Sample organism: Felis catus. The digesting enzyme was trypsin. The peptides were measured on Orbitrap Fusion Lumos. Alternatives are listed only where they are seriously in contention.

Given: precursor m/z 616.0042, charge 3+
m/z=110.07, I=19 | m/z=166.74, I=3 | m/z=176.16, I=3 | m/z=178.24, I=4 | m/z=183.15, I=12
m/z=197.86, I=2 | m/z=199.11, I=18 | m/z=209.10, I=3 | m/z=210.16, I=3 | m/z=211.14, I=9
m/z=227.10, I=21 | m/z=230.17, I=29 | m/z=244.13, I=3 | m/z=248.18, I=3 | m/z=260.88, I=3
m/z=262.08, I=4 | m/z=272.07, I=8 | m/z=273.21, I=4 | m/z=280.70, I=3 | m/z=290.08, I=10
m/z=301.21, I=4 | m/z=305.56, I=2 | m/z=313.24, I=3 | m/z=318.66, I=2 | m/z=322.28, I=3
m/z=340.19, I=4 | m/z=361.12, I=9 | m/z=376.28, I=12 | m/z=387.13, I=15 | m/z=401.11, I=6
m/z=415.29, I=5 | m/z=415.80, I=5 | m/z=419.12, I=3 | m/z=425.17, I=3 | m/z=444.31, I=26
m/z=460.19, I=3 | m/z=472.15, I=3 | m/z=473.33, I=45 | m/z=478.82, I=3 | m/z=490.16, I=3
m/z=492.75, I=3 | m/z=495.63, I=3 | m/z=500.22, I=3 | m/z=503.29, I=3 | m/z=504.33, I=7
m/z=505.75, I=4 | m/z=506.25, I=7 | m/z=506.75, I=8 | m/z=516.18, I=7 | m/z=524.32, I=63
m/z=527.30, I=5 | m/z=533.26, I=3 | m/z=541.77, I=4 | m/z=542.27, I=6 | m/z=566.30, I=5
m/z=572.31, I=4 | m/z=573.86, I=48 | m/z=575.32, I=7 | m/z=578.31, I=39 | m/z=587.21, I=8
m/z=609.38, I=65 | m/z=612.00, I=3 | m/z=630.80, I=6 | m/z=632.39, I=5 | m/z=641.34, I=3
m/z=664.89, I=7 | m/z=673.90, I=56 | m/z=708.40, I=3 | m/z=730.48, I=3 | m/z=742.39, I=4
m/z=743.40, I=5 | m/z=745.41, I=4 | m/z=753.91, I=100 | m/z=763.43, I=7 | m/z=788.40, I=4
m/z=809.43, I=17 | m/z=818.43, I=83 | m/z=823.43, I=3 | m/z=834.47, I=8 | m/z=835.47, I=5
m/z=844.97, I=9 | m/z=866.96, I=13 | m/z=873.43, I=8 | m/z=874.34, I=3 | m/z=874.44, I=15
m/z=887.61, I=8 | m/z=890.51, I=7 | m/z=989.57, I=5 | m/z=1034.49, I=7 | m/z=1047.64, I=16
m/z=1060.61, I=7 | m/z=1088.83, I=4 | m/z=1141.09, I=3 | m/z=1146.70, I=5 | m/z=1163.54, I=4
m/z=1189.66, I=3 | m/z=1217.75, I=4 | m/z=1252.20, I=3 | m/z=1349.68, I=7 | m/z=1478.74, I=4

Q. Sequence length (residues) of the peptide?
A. It contains 12 residues.

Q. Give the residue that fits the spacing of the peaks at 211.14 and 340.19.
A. It works out to 129.05, which fits glutamate (E) (residue mass 129.04).

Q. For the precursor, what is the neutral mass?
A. 1844.991 Da, from (m/z − 1.00728) × 3.

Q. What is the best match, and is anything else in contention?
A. LPEC[+57.0215]EAVC[+57.0215]GK[+229.1629]PK[+229.1629] (99%)

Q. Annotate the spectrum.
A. 183.15 [a2+]; 199.11 [internal-PE-CO]; 211.14 [b2+]; 227.10 [internal-PE]; 230.17 [intact tag]; 262.08 [internal-EC[+57.0215]-CO]; 272.07 [internal-EC[+57.0215]-H2O]; 290.08 [internal-EC[+57.0215]]; 340.19 [b3+]; 361.12 [internal-C[+57.0215]EA]; 376.28 [y1+]; 387.13 [internal-PEC[+57.0215]]; 401.11 [internal-EC[+57.0215]E-H2O]; 415.29 [internal-GK[+229.1629]]; 415.80 [y3++]; 419.12 [internal-EC[+57.0215]E]; 444.31 [y4++]; 460.19 [internal-C[+57.0215]EAV]; 473.33 [y2+]; 490.16 [internal-EC[+57.0215]EA]; 500.22 [b4+]; 516.18 [internal-PEC[+57.0215]E]; 524.32 [y5++]; 573.86 [y6++]; 575.32 [internal-C[+57.0215]GK[+229.1629]]; 578.31 [y11+++]; 587.21 [internal-PEC[+57.0215]EA]; 609.38 [y7++]; 664.89 [y8-H2O++]; 673.90 [y8++]; 753.91 [y9++]; 809.43 [y10-H2O++]; 818.43 [y10++]; 866.96 [y11++]; 887.61 [y4+]; 1047.64 [y5+]; 1146.70 [y6+]; 1217.75 [y7+]